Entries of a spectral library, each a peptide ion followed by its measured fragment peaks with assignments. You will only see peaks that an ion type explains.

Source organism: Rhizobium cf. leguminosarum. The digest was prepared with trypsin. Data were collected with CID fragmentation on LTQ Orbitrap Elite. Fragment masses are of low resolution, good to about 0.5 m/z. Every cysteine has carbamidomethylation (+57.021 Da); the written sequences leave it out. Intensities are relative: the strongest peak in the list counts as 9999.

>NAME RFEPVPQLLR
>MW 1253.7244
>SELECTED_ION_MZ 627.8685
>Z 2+
#Ion m/z, intensity, label
303.94, 1472, b2
404.99, 1169, a3
416.01, 2312, b3-NH3
433.03, 4169, b3
601.18, 2453, a5
609.24, 1168, y5-NH3
619.16, 9999, precursor-H2O++
619.61, 8187, precursor-NH3++
822.36, 6827, y7
823.35, 4576, y7 M+1
854.28, 1202, b7
951.44, 809, y8
967.33, 1176, b8
1052.39, 921, a9
1080.49, 2152, b9
1098.50, 1932, y9
1099.47, 1368, y9 M+1
$$$$
Confidence: secure, 99%